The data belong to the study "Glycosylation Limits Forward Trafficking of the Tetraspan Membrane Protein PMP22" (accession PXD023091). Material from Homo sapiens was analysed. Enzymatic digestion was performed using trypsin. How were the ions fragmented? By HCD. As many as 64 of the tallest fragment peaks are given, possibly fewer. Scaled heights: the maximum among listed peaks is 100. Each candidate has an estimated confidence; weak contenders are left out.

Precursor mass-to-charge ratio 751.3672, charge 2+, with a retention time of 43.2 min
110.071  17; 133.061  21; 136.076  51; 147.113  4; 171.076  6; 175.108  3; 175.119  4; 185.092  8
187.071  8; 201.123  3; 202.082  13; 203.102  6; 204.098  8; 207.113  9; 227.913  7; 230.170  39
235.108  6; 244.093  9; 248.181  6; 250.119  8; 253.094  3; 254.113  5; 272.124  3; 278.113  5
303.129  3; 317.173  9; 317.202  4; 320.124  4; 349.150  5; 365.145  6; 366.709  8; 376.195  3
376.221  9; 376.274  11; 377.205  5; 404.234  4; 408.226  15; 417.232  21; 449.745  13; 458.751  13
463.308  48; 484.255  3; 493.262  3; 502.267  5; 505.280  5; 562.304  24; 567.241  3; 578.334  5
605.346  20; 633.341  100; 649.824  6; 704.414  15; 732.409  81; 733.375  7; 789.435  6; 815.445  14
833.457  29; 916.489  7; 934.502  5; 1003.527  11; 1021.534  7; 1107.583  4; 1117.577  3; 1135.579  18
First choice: [+229.1629]-SSTGAVTTSNYAN (high, 99%)
Modifications: a TMT 6/10/11-plex tag on the N-terminus
Chemical formula: C59[13C]4H101N16[15N]O25
Precursor error: -4.0 ppm
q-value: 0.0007
Observed mass: 1500.720 Da
Residues whose order the peaks leave open: none
Peak assignments:
110.071  17 <unassigned>; 133.061  21 <y1+>; 136.076  51 <immonium Y>; 147.113  4 <unassigned>; 171.076  6 <unassigned>; 175.108  3 <int TT-CO>; 175.119  4 <unassigned>; 185.092  8 <int TT-H2O>
187.071  8 <y2-NH3+>; 201.123  3 <int VT>; 202.082  13 <int SN>; 203.102  6 <int TT>; 204.098  8 <y2+>; 207.113  9 <int YA-CO>; 227.913  7 <unassigned>; 230.170  39 <intact tag>
235.108  6 <int YA>; 244.093  9 <unassigned>; 248.181  6 <unassigned>; 250.119  8 <int NY-CO>; 253.094  3 <unassigned>; 254.113  5 <unassigned>; 272.124  3 <unassigned>; 278.113  5 <int NY>
303.129  3 <int TSN>; 317.173  9 <unassigned>; 317.202  4 <b1+>; 320.124  4 <unassigned>; 349.150  5 <y3-H2O+>; 365.145  6 <int SNY>; 366.709  8 <unassigned>; 376.195  3 <unassigned>
376.221  9 <unassigned>; 376.274  11 <unassigned>; 377.205  5 <unassigned>; 404.234  4 <b2+>; 408.226  15 <unassigned>; 417.232  21 <unassigned>; 449.745  13 <unassigned>; 458.751  13 <unassigned>
463.308  48 <unassigned>; 484.255  3 <unassigned>; 493.262  3 <unassigned>; 502.267  5 <unassigned>; 505.280  5 <b3+>; 562.304  24 <b4+>; 567.241  3 <unassigned>; 578.334  5 <unassigned>
605.346  20 <a5+>; 633.341  100 <b5+>; 649.824  6 <unassigned>; 704.414  15 <a6+>; 732.409  81 <b6+>; 733.375  7 <unassigned>; 789.435  6 <unassigned>; 815.445  14 <b7-H2O+>
833.457  29 <b7+>; 916.489  7 <b8-H2O+>; 934.502  5 <b8+>; 1003.527  11 <b9-H2O+>; 1021.534  7 <b9+>; 1107.583  4 <a10+>; 1117.577  3 <b10-H2O+>; 1135.579  18 <b10+>